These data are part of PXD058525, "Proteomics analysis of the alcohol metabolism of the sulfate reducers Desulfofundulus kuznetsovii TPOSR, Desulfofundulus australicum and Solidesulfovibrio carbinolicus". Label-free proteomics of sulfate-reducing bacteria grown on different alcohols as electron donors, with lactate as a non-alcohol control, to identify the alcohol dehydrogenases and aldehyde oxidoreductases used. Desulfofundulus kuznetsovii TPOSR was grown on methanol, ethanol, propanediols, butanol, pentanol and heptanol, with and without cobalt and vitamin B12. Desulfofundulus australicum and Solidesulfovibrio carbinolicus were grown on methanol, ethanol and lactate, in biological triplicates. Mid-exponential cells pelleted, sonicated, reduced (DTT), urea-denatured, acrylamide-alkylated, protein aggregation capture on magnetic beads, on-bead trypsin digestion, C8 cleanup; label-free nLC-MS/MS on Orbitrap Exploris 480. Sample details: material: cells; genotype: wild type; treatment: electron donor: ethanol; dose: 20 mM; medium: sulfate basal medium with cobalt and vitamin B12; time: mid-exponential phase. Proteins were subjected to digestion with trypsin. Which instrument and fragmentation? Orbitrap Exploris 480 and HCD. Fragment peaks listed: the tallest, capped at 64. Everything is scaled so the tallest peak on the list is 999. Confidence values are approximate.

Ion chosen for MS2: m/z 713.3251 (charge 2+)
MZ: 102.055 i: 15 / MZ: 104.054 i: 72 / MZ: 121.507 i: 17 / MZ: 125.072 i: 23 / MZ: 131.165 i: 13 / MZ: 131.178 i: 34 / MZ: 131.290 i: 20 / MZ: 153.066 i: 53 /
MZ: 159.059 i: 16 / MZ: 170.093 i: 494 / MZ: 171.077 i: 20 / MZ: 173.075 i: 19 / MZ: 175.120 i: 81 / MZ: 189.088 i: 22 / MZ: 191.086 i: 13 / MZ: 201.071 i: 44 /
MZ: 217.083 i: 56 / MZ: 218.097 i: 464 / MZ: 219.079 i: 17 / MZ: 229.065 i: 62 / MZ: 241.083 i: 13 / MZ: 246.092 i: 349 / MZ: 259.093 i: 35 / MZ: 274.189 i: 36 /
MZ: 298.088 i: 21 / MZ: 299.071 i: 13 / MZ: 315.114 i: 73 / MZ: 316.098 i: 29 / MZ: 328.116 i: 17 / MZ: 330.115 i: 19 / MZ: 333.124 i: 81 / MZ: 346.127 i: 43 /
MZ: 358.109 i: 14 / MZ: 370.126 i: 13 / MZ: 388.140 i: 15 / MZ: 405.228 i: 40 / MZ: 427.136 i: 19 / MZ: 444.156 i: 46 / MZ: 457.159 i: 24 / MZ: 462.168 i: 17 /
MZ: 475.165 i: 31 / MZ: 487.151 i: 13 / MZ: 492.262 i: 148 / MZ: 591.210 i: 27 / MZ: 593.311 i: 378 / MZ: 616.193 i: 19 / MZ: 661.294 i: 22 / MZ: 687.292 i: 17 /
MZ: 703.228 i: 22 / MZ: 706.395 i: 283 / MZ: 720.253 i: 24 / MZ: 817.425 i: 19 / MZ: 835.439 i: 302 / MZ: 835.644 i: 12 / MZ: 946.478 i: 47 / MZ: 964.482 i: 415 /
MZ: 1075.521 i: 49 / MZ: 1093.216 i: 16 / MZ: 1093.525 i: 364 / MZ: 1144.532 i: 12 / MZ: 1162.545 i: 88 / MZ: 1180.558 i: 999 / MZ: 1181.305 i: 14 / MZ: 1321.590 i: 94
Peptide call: NMSEEEITSMVR
How sure: 99%
Elemental formula: C56H96N16O23S2
Precursor mass error: +5.7 ppm
Explained intensity: 82%
Bonds covered: 10 of 11
Source protein: Transcriptional regulator (C3Y92_05515, A0A4P6HZB3)
Location: 20-31
Assigned peaks:
MZ: 102.055 i: 15 ann: immonium E / MZ: 104.054 i: 72 ann: immonium M / MZ: 121.507 i: 17 ann: unassigned / MZ: 125.072 i: 23 ann: unassigned / MZ: 131.165 i: 13 ann: unassigned / MZ: 131.178 i: 34 ann: unassigned / MZ: 131.290 i: 20 ann: unassigned / MZ: 153.066 i: 53 ann: unassigned /
MZ: 159.059 i: 16 ann: unassigned / MZ: 170.093 i: 494 ann: unassigned / MZ: 171.077 i: 20 ann: int. TS-H2O / MZ: 173.075 i: 19 ann: unassigned / MZ: 175.120 i: 81 ann: y1 / MZ: 189.088 i: 22 ann: int. TS / MZ: 191.086 i: 13 ann: int. MS-CO / MZ: 201.071 i: 44 ann: int. MS-H2O /
MZ: 217.083 i: 56 ann: int. SE / MZ: 218.097 i: 464 ann: a2 / MZ: 219.079 i: 17 ann: int. MS / MZ: 229.065 i: 62 ann: b2-NH3 / MZ: 241.083 i: 13 ann: int. EE-H2O / MZ: 246.092 i: 349 ann: b2 / MZ: 259.093 i: 35 ann: int. EE / MZ: 274.189 i: 36 ann: y2 /
MZ: 298.088 i: 21 ann: unassigned / MZ: 299.071 i: 13 ann: unassigned / MZ: 315.114 i: 73 ann: b3-H2O / MZ: 316.098 i: 29 ann: b3-NH3 / MZ: 328.116 i: 17 ann: int. SEE-H2O / MZ: 330.115 i: 19 ann: unassigned / MZ: 333.124 i: 81 ann: b3 / MZ: 346.127 i: 43 ann: int. SEE /
MZ: 358.109 i: 14 ann: unassigned / MZ: 370.126 i: 13 ann: unassigned / MZ: 388.140 i: 15 ann: unassigned / MZ: 405.228 i: 40 ann: y3 / MZ: 427.136 i: 19 ann: unassigned / MZ: 444.156 i: 46 ann: b4-H2O / MZ: 457.159 i: 24 ann: unassigned / MZ: 462.168 i: 17 ann: b4 /
MZ: 475.165 i: 31 ann: unassigned / MZ: 487.151 i: 13 ann: unassigned / MZ: 492.262 i: 148 ann: y4 / MZ: 591.210 i: 27 ann: b5 / MZ: 593.311 i: 378 ann: y5 / MZ: 616.193 i: 19 ann: unassigned / MZ: 661.294 i: 22 ann: unassigned / MZ: 687.292 i: 17 ann: unassigned /
MZ: 703.228 i: 22 ann: b6-NH3 / MZ: 706.395 i: 283 ann: y6 / MZ: 720.253 i: 24 ann: b6 / MZ: 817.425 i: 19 ann: y7-H2O / MZ: 835.439 i: 302 ann: y7 / MZ: 835.644 i: 12 ann: unassigned / MZ: 946.478 i: 47 ann: y8-H2O / MZ: 964.482 i: 415 ann: y8 /
MZ: 1075.521 i: 49 ann: y9-H2O / MZ: 1093.216 i: 16 ann: unassigned / MZ: 1093.525 i: 364 ann: y9 / MZ: 1144.532 i: 12 ann: unassigned / MZ: 1162.545 i: 88 ann: y10-H2O / MZ: 1180.558 i: 999 ann: y10 / MZ: 1181.305 i: 14 ann: unassigned / MZ: 1321.590 i: 94 ann: unassigned